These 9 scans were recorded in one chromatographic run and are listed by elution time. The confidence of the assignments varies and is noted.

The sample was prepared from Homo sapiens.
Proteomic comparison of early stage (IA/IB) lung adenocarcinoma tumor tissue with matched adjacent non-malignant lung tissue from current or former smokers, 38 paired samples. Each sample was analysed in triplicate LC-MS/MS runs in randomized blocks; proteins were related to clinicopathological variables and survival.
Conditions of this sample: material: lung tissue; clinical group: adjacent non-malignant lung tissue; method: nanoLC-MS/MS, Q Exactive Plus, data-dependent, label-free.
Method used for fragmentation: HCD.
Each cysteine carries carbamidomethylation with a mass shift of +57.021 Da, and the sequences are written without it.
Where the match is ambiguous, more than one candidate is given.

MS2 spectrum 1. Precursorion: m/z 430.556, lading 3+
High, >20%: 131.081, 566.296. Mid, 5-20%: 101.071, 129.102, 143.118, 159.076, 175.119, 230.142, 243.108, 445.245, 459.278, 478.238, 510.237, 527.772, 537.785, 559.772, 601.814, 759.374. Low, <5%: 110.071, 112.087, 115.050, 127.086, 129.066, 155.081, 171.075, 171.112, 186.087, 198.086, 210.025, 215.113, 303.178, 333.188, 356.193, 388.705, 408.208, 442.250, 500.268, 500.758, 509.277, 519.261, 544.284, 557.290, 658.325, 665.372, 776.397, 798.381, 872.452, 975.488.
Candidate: SAGGQLTTDQRR
Probability correct: 0.99
Runners-up: n/a
Modifications: none
Monoisotopic mass: 1288.6484 Da
Share of listed intensity explained: 76%
Backbone bonds with an ion: 8 of 11
Taxon: Homo sapiens
Neutral mass: 1288.646 Da
Explained peaks: 566.296 y10++ | 131.081 a2 | 159.076 b2 | 601.814 y11++ | 175.119 y1 | 537.785 y9++ | 445.245 y7++ | 101.071 imm. Q | 230.142 y3++ | 243.108 int. GGQ | 759.374 y6-NH3 | 459.278 y3 | 388.705 y6++ | 658.325 y5-NH3 | 509.277 y8++ | 129.066 int. AG | 115.050 int. GG | 500.758 y8-NH3++ | 186.087 int. GQ | 112.087 imm. R-NH3 | 872.452 y7-NH3 | 356.193 int. GGQL | 442.250 y3-NH3 | 500.268 y8-H2O++ | 198.086 b3-H2O | 776.397 y6

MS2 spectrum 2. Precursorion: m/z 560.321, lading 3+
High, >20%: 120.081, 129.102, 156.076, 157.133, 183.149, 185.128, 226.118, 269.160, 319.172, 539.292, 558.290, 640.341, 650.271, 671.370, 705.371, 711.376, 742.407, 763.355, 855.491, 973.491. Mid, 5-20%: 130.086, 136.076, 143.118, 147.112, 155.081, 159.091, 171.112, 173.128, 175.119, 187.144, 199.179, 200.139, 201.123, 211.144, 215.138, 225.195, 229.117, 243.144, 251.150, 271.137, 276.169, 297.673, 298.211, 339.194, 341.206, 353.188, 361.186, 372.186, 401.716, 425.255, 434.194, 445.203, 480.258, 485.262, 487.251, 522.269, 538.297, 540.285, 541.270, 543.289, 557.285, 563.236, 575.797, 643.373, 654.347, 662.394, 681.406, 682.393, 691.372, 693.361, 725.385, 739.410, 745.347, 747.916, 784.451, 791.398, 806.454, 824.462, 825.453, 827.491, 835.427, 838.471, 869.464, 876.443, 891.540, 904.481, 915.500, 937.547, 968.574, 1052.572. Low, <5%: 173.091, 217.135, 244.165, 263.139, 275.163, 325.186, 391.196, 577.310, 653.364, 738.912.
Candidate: AIISNKDILATNGVIH
Probability correct: 0.99
Runners-up: n/a
Modifications: none
Monoisotopic mass: 1677.9414 Da
Share of listed intensity explained: 40%
Backbone bonds with an ion: 10 of 15
Taxon: Homo sapiens
Neutral mass: 1677.941 Da
Explained peaks: 157.133 a2 | 156.076 y1 | 742.407 b7 | 269.160 y2 | 855.491 b8 | 185.128 b2 | 711.376 y7 | 640.341 y6 | 539.292 y5 | 824.462 y8 | 693.361 y7-H2O | 1052.572 y10 | 747.916 y14++ | 372.186 int. TNGV | 271.137 int. NGV | 445.203 int. SNKD | 691.372 y13++ | 968.574 b9 | 937.547 y9 | 827.491 a8 | 806.454 y8-H2O | 251.150 y2-H2O | 725.385 b7-NH3 | 522.269 y5-NH3 | 838.471 b8-NH3 | 298.211 b3 | 738.912 y14-H2O++

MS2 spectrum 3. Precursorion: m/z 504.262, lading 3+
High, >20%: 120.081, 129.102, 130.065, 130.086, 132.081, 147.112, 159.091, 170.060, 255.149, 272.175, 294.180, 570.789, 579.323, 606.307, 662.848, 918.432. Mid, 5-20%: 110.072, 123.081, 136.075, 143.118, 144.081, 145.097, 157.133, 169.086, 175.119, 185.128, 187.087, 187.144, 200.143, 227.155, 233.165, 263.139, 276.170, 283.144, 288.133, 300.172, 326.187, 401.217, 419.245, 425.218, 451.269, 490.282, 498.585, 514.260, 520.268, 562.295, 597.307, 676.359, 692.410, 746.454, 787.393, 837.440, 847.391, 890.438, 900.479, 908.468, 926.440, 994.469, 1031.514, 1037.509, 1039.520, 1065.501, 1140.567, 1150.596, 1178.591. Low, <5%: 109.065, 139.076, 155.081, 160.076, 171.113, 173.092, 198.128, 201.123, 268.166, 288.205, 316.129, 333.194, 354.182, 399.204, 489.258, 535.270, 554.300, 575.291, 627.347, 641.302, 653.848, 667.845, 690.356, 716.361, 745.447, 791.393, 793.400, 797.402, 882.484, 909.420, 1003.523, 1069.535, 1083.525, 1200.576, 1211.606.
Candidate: WLATIERSEMFK
Probability correct: 0.99
Runners-up: n/a
Modifications: none
Monoisotopic mass: 1509.7650 Da
Share of listed intensity explained: 52%
Backbone bonds with an ion: 10 of 11
Taxon: Homo sapiens
Neutral mass: 1509.764 Da
Explained peaks: 606.307 y10++ | 159.091 imm. W | 120.081 imm. F | 662.848 y11++ | 272.175 a2 | 129.102 y1-H2O | 147.112 y1 | 570.789 y9++ | 130.086 y1-NH3 | 294.180 y2 | 498.585 prec-NH3+++ | 1039.520 y8 | 1140.567 y9 | 157.133 int. LA-CO | 425.218 y3 | 185.128 int. LA | 926.440 y7 | 276.170 y2-H2O | 597.307 y10-H2O++ | 300.172 b2 | 145.097 int. AT-CO | 520.268 y8++ | 909.420 y7-NH3 | 653.848 y11-H2O++ | 173.092 int. AT | 641.302 y5 | 797.402 y6 | 399.204 y6++ | 535.270 b9-NH3++ | 1200.576 b10-NH3 | 1069.535 b9-NH3 | 1211.606 y10 | 155.081 int. AT-H2O

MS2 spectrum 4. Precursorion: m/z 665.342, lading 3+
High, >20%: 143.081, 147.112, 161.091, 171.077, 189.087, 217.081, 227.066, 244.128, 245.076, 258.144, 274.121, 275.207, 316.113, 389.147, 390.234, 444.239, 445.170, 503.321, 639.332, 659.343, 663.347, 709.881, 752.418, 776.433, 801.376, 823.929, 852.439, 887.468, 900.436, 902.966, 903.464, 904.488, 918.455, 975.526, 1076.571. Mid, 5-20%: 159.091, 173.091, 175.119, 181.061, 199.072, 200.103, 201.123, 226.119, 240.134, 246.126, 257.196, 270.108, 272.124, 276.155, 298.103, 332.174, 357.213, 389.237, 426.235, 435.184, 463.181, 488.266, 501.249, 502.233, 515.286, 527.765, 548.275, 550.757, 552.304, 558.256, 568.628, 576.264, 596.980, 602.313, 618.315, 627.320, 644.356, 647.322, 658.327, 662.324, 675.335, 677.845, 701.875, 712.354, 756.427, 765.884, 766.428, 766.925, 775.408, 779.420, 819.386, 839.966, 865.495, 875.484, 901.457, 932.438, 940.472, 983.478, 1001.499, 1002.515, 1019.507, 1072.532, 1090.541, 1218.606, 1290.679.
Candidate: EDAFLKN[Deamidated]VTAQICIDKK
Probability correct: 0.99
Runners-up: n/a
Modifications: deamidation on N7
Monoisotopic mass: 1993.0190 Da
Share of listed intensity explained: 60%
Backbone bonds with an ion: 15 of 16
Taxon: Homo sapiens
Neutral mass: 1993.004 Da
Explained peaks: 663.347 y5 | 776.433 y6 | 275.207 y2 | 904.488 y7 | 147.112 y1 | 975.526 y8 | 801.376 b7-H2O | 245.076 b2 | 1076.571 y9 | 887.468 y7-NH3 | 316.113 b3 | 444.239 y7-NH3++ | 900.436 b8-H2O | 709.881 y12++ | 659.343 prec-H2O+++ | 389.147 int. CID | 244.128 int. KN[Deamidated] | 227.066 b2-H2O | 217.081 a2 | 503.321 y4 | 274.121 int. IC | 390.234 y3 | 918.455 b8 | 445.170 b4-H2O | 1090.541 b10 | 819.386 b7 | 875.484 y15++ | 246.126 int. IC-CO | 766.925 y13++ 13C | 1218.606 b11 | 1019.507 b9 | 766.428 y13++ | 1290.679 y11 | 501.249 b9-H2O++ | 200.103 int. AQ | 488.266 y8++ | 558.256 b5-H2O | 1001.499 b9-H2O | 576.264 b5 | 298.103 b3-H2O | 435.184 a4 | 1072.532 b10-H2O | 257.196 y2-H2O | 201.123 int. VT | 173.091 int. TA | 839.966 y14++ | 502.233 int. ICID | 357.213 int. LKN[Deamidated] | 332.174 y5++ | 463.181 b4

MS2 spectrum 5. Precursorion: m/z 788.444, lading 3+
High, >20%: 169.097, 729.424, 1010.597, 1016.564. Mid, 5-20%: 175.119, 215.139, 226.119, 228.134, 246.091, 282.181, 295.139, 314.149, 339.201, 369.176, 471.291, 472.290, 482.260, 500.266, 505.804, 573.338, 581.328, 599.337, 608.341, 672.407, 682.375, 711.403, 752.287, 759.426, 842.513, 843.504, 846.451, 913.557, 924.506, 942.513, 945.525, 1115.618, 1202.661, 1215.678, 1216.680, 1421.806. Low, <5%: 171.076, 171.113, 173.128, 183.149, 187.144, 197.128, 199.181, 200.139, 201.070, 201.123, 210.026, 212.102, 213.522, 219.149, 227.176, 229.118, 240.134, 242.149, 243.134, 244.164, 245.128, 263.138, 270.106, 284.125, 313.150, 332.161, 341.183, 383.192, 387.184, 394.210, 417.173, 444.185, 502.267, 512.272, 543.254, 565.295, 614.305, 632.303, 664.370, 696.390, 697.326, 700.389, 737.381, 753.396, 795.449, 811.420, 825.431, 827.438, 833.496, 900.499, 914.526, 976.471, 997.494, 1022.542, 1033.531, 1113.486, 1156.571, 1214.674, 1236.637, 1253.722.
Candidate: EASVLVTIEPAGSVPALGVTPTVR
Probability correct: 0.99
Runners-up: n/a
Modifications: none
Monoisotopic mass: 2362.3108 Da
Share of listed intensity explained: 60%
Backbone bonds with an ion: 14 of 23
Taxon: Homo sapiens
Neutral mass: 2362.310 Da
Explained peaks: 1010.597 y10 | 729.424 y7 | 169.097 int. PA | 842.513 y8 | 505.804 y10++ | 472.290 y4 | 573.338 y5 | 913.557 y9 | 672.407 y6 | 581.328 b6-H2O | 924.506 b9-H2O | 226.119 int. PAG | 175.119 y1 | 500.266 b5 | 682.375 b7-H2O | 282.181 int. PAL | 942.513 b9 | 711.403 y15++ | 369.176 b4-H2O | 1421.806 y15 | 215.139 int. TI | 339.201 int. PALG | 228.134 y4-NH3++ | 482.260 b5-H2O | 599.337 b6 | 795.449 b8-H2O | 201.123 int. VT | 313.150 int. PAGS | 187.144 int. TI-CO | 243.134 int. IE | 173.128 int. VT-CO | 700.389 b7 | 197.128 int. VP | 1253.722 y13 | 270.106 b3-H2O | 242.149 int. ALG | 171.113 int. LG | 1236.637 b13-H2O | 387.184 b4 | 341.183 int. GSVP

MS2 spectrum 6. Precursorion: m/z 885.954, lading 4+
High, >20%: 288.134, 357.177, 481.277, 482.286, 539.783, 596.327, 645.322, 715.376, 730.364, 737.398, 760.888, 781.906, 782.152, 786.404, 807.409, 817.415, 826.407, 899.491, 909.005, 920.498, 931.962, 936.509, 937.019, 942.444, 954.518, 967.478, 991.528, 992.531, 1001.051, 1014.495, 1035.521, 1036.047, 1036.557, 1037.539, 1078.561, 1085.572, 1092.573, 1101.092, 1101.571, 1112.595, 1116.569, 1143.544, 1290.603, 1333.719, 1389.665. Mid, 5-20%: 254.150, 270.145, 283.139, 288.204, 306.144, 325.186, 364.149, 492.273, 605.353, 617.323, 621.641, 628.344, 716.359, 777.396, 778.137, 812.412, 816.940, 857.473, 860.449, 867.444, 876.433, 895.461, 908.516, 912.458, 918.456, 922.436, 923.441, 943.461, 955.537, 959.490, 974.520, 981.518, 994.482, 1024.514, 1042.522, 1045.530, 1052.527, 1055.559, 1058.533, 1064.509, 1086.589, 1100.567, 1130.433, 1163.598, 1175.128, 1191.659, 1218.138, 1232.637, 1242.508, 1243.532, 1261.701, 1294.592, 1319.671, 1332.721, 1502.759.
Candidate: RLEEFGRFASFEAQGALANIAVDKAN[Deamidated]LEIMTK
Probability correct: 0.75
Runners-up: RLEEFGRFASFEAQGALAN[Deamidated]IAVDKANLEIMTK [0.15]
Taxon: Homo sapiens
Neutral mass: 3539.787 Da
Explained peaks (top candidate): 826.407 b14-NH3++ | 937.019 y18++ | 1036.557 y20++ | 920.498 y8 | 992.531 y19-NH3++ | 1001.051 y19++ | 899.491 y17-H2O++ | 1101.092 y21++ | 1333.719 y12 | 715.376 y13-NH3++ | 1092.573 y21-NH3++ | 1035.521 b8 | 812.412 y23+++ | 1218.138 y23++ | 908.516 y17++ | 1163.598 y10

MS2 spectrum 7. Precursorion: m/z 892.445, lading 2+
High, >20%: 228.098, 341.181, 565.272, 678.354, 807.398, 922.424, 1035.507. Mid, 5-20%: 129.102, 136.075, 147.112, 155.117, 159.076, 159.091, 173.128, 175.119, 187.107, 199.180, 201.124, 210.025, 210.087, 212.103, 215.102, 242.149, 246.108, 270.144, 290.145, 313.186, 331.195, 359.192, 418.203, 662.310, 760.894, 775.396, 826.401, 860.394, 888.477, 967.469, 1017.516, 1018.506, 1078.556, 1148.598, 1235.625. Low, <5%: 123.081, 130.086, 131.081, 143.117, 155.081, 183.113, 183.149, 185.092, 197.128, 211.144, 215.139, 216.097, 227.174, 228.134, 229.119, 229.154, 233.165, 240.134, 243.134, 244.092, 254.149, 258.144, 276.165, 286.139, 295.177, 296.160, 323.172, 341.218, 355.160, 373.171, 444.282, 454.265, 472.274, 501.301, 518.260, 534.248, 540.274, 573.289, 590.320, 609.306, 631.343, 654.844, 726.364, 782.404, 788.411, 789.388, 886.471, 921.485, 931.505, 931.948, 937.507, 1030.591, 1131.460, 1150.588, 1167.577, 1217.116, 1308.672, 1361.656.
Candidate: FSRASSIIDELFQDR
Probability correct: 0.90
Runners-up: n/a
Modifications: none
Monoisotopic mass: 1782.8901 Da
Share of listed intensity explained: 57%
Backbone bonds with an ion: 11 of 14
Taxon: Homo sapiens
Neutral mass: 1782.875 Da
Explained peaks: 1035.507 y8 | 922.424 y7 | 565.272 y4 | 807.398 y6 | 228.098 int. ASS-H2O | 678.354 y5 | 173.128 int. SI-CO | 175.119 y1 | 359.192 int. ASSI | 418.203 y3 | 201.124 int. SI | 1148.598 y9 | 775.396 y13++ | 246.108 int. ASS | 1235.625 y10 | 159.076 int. AS | 199.180 int. II-CO | 290.145 y2 | 518.260 y8++ | 789.388 y6-H2O | 183.113 int. SI-H2O | 229.119 int. ID | 131.081 int. AS-CO | 243.134 int. EL | 215.139 int. EL-CO | 227.174 int. II | 244.092 int. QD | 609.306 y10-H2O++ | 216.097 int. QD-CO

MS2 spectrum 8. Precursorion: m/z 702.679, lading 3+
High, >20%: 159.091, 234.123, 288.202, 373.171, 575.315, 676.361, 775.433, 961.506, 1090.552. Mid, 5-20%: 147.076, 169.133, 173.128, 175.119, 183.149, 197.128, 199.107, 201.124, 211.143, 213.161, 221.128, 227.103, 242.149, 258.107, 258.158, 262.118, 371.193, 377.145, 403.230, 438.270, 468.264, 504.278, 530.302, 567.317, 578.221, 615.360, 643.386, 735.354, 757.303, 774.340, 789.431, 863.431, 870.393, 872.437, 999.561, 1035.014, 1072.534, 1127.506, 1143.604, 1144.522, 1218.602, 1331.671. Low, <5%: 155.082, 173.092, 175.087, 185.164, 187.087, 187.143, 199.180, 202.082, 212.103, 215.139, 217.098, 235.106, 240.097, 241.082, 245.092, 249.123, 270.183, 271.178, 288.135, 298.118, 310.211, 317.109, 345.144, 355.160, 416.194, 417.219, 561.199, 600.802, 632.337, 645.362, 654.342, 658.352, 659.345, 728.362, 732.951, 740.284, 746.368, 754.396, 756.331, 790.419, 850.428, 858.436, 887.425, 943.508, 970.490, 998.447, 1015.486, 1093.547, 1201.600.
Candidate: NFDNSPVLQEWVTATDIR at M+1
Probability correct: 0.90
Runners-up: n/a
Modifications: none
Monoisotopic mass: 2104.0225 Da
Share of listed intensity explained: 72%
Backbone bonds with an ion: 14 of 17
Taxon: Homo sapiens
Neutral mass: 2105.015 Da (M+1 peak)
Explained peaks: 676.361 y6 | 288.202 y2 | 159.091 imm. W | 775.433 y7 | 961.506 y8 | 575.315 y5 | 1090.552 y9 | 234.123 a2 | 774.340 b7 | 504.278 y4 | 175.119 y1 | 242.149 int. LQ | 578.221 b5 | 258.107 int. QE | 201.124 int. VT | 1144.522 b10 | 1127.506 b10-NH3 | 197.128 int. PV | 371.193 int. LQE | 262.118 b2 | 1218.602 y10 | 870.393 b8-NH3 | 567.317 int. PVLQE | 169.133 int. PV-CO | 438.270 int. PVLQ | 173.128 int. VT-CO | 377.145 b3 | 213.161 int. VL | 1072.534 y9-H2O | 403.230 y3 | 658.352 y6-H2O | 1015.486 b9 | 887.425 b8 | 185.164 int. VL-CO | 600.802 y10-H2O++ | 240.097 int. QE-H2O | 998.447 b9-NH3 | 271.178 y2-NH3 | 317.109 int. DNS | 310.211 int. PVL | 173.092 int. TA | 756.331 b7-H2O | 561.199 b5-NH3 | 202.082 int. NS | 245.092 b2-NH3 | 155.082 int. TA-H2O

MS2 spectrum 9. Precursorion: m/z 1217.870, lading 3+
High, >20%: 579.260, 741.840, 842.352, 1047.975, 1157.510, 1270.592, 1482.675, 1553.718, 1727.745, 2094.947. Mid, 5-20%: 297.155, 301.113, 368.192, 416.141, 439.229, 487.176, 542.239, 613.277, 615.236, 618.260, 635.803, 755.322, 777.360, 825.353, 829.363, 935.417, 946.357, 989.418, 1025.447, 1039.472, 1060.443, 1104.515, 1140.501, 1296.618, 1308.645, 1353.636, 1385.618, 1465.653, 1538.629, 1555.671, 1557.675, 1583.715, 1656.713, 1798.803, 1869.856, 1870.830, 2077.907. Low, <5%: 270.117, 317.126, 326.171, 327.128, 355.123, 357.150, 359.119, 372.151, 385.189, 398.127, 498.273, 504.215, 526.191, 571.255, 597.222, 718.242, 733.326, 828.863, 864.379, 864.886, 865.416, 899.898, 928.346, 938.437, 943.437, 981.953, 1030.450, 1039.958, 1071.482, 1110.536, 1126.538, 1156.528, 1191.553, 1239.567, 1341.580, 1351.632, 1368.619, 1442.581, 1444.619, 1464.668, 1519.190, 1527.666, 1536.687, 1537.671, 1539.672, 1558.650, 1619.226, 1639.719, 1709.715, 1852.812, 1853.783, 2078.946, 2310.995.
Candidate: QDAGACEVN[Deamidated]PLACLPQAAACAPDLPAFSHGGFSHN
Probability correct: 0.75
Runners-up: Q[Deamidated]DAGACEVNPLACLPQAAACAPDLPAFSHGGFSHN [0.15]
Taxon: Homo sapiens
Neutral mass: 3650.588 Da
Explained peaks (top candidate): 1482.675 y14 | 1157.510 y11 | 1270.592 y12 | 741.840 y14++ | 579.260 y11++ | 842.352 y8 | 1553.718 y15 | 297.155 int. PQA | 618.260 y6 | 755.322 y7 | 989.418 y9 | 1140.501 y11-NH3 | 1465.653 y14-NH3 | 635.803 y12++ | 1060.443 y10 | 368.192 int. PQAA | 439.229 int. PQAAA | 777.360 y15++ | 1353.636 y26++ | 1385.618 y13 | 946.357 b9 | 1239.567 y24-H2O++ | 357.150 y3 | 270.117 y2 | 372.151 b4 | 1537.671 b30-NH3++ | 355.123 b4-NH3 | 1464.668 y14-H2O | 1536.687 y15-NH3 | 326.171 int. N[Deamidated]PL | 1639.719 b32-NH3++ | 504.215 y4 | 733.326 y14-NH3++ | 928.346 b9-H2O